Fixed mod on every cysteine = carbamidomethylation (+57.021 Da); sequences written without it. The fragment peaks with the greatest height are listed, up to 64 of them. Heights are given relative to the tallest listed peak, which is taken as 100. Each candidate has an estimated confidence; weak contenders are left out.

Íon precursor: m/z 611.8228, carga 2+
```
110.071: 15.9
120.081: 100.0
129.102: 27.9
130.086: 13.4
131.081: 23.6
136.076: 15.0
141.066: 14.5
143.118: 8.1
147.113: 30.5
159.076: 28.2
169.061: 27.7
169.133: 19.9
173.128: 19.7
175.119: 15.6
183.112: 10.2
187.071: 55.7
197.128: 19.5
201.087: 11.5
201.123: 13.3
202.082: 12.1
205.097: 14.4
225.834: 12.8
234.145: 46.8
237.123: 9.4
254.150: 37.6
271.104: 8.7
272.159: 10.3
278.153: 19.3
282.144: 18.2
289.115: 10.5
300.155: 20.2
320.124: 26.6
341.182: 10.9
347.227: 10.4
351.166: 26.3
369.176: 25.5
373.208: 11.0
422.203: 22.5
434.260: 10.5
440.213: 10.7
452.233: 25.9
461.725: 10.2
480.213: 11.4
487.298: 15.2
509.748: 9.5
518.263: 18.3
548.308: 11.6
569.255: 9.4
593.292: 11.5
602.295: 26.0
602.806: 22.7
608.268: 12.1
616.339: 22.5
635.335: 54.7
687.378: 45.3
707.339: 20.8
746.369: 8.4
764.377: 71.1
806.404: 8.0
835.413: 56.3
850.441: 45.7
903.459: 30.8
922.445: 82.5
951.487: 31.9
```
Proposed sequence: ASLTYAEAQLR
ID confidence: 99%
Molecular formula: C53H87N15O18
Theoretical neutral mass: 1221.6354 Da
Mass error: -3.5 ppm
Explained intensity: 22%
Species: Homo sapiens
Order taken from the database: A1-S2, A8-L10
Labelled peaks: 850.441 is y7; 687.378 is y6; 254.150 is b3-H2O; 951.487 is y8; 159.076 is b2; 131.081 is a2; 616.339 is y5; 518.263 is b5-H2O; 175.119 is y1; 487.298 is y4; 136.076 is imm(Y); 141.066 is b2-H2O; 373.208 is b4; 272.159 is b3
Probably co-isolated: FGDPVVQSDMK (2+), giving 147.113 is y1; 205.097 is b2; 278.153 is y2; 320.124 is b3; 480.213 is y4; 608.268 is y5; 707.339 is y6; 806.404 is y7; 903.459 is y8

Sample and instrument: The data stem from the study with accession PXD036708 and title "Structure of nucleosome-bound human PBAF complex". The sample derives from Homo sapiens. Conditions of this sample: strain: Expi293F; material: purified recombinant PBAF complex bound to acetylated nucleosome; treatment: DSS cross-linking with ADP-BeF3. Protease used: trypsin. For these measurements the instrument was Q Exactive and fragmentation was done by HCD.